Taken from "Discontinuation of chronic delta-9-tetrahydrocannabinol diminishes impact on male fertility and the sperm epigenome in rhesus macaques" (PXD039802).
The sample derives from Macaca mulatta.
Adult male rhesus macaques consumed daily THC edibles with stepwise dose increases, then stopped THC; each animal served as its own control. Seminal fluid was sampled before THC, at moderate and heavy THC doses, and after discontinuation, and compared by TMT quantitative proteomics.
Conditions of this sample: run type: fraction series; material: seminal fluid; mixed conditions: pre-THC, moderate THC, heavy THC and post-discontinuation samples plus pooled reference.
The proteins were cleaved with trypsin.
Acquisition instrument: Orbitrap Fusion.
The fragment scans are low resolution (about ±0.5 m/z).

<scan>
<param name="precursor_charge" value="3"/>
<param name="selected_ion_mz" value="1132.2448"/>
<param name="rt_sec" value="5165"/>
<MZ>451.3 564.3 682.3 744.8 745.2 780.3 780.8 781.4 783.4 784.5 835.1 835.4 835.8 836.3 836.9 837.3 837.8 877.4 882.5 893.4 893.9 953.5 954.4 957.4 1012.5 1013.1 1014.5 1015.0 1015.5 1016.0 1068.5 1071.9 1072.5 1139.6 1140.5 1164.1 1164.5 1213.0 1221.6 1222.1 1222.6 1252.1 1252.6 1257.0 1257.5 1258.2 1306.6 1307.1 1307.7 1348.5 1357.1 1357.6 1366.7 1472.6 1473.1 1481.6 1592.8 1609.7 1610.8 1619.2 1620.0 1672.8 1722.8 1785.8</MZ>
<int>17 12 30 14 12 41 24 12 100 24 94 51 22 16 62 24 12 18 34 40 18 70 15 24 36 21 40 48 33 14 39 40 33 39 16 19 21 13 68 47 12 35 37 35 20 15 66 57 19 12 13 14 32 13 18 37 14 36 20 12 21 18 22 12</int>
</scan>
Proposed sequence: (tmtpro)-GAVNAC(cam)HISC(cam)NALLQDNIADAVTC(cam)AK(tmtpro), high
Chemical formula: C129[13C]14H238N38[15N]4O46S3
Protein match: Lysozyme C (LYZ, P30201)
Protein positions: 90-115
Observed mass: 3393.713 Da
Specificity: one end was not made by the enzyme
Order taken from the database: G1-C6, S9-N11, C24-A25
Ions assigned: y1+ = 451.3, b8++ = 564.3, y3+ = 682.3, b11++ = 744.8, b12++ = 780.3, y4+ = 783.4, y4+ 13C = 784.5, b13++ = 836.9, b6+ = 877.4, y5+ = 882.5, b14++ = 893.4, y6+ = 953.5, y6+ 13C = 954.4, b15++ = 957.4, b7+ = 1014.5, b16++ = 1015.0, y7+ = 1068.5, b17++ = 1071.9, y8+ = 1139.6, y8+ 13C = 1140.5, b19++ = 1164.5, b20-NH3++ or b20-H2O++ = 1213.0, b20++ = 1221.6, y9+ = 1252.6, b21++ = 1257.0, b22++ = 1306.6, b23++ = 1357.1, y10+ = 1366.7, b25++ = 1472.6, y24++ or y11+ = 1481.6, y12-NH3+ = 1592.8, y12+ = 1609.7, y12+ 13C = 1610.8, b13+ = 1672.8, y13+ = 1722.8, b14+ = 1785.8